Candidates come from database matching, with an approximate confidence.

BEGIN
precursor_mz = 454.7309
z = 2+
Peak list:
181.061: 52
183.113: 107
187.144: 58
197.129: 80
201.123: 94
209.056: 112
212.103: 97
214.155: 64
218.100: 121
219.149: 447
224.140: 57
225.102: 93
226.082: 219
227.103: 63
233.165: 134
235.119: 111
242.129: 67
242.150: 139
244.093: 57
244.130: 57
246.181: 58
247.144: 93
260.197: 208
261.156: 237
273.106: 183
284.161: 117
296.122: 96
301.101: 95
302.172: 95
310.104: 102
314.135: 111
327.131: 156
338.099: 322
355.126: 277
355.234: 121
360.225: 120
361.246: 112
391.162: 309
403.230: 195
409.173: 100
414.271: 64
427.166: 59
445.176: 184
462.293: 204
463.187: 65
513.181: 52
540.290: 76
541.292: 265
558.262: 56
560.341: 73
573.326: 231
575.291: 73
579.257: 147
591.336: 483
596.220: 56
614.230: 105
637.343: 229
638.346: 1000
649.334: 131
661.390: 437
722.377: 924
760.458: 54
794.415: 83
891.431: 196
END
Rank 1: WMETTIK [99%]
Theoretical neutral mass: 907.4473 Da
Explained intensity: 21%
Cleavages seen: 5 of 6
Source protein: COPII coat assembly protein SEC16 (SEC16, P48415)
Observed mass: 907.447 Da
Matched peaks: y2 (260.197) | y3 (361.246) | y4 (462.293) | internal METT (463.187) | y5-H2O (573.326) | y5 (591.336) | y6 (722.377)

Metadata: Origin (species): Saccharomyces cerevisiae. The study asks whether structural motifs in yeast nucleoporins drive co-translational assembly of nuclear pore subcomplexes. Quantitative mass spectrometry of StrepII-tagged Nsp1 pull-downs compared complex composition between Nup57 wild-type and Nup57 mutant strains (alpha-beta domain deletion and CCS1 chimeras with Nup82). Conditions of this sample: material: affinity pull-down eluate. Digestion protease: trypsin. Instrument | Orbitrap Fusion Lumos. Where isotope peaks gave a fragment's charge, it was converted to its singly charged m/z.